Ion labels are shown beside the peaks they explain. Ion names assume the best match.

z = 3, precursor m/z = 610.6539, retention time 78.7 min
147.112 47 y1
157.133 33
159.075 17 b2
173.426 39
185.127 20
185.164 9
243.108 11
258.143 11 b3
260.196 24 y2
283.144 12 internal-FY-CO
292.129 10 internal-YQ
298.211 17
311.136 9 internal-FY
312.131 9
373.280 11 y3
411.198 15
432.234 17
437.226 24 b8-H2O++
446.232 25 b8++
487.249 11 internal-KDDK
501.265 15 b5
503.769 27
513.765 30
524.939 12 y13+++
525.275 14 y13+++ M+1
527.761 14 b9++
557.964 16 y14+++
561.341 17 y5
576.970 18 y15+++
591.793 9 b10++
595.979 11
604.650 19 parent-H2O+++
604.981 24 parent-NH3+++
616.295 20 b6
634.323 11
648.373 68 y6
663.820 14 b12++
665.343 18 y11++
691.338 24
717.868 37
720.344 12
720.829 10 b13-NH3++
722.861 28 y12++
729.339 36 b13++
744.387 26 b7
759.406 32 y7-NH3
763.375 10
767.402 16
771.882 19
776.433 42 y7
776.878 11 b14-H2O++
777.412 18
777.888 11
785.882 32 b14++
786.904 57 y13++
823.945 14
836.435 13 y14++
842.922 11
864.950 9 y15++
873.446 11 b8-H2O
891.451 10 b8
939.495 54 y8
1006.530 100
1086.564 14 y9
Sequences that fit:
1. TGVKDDKFYQSGMLLK (0.99)
Chemical formula: C82H132N20O25S; Precursor error: +0.3 ppm; Bond coverage: 15 of 15; Neutral mass: 1828.940 Da; Stretches of unproven order: none

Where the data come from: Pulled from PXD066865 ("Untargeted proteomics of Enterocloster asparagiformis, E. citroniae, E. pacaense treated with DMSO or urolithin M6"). Protease for the digest: trypsin. Acquired on Orbitrap Fusion.